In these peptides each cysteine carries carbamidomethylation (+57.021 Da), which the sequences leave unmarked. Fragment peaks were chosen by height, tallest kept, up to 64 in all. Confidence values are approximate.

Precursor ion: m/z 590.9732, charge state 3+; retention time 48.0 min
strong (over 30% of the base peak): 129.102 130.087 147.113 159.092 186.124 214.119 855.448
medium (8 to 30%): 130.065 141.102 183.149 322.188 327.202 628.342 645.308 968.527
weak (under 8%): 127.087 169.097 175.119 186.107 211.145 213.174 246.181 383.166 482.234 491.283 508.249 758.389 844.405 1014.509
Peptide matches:
#1 LGVKDDSEWLHSSAVK - 0.90
Chemical formula: C78H123N21O26 | Precursor mass error: +1.7 ppm | Share of listed intensity explained: 34% | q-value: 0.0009 | Measured neutral mass: 1769.898 Da
Marked peaks:
y1-H2O	129.102
immonium W	159.092
y1-NH3	130.087
y1	147.113
y5	491.283
b8	844.405
y2	246.181
int(HSSA)	383.166
Probably co-isolated: NVLPIHGEFR [z=2] - y1 175.119, b2 214.119, y2 322.188, b3 327.202, y4 508.249, y5 645.308, y7 855.448, y8 968.527

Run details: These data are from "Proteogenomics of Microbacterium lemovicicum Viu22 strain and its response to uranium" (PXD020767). Sampled organism(s): Microbacterium sp. LEw-1055. Shotgun proteomics of the bacterium Microbacterium lemovicicum Viu22 exposed to 10 µM uranyl nitrate versus an untreated control, sampled at 30 min, 4 h and 24 h. Proteins were identified against a database derived from the strain's complete genome. Experimental condition: strain: Viu22. Proteins were proteolysed with trypsin. For these measurements the instrument was Q Exactive HF.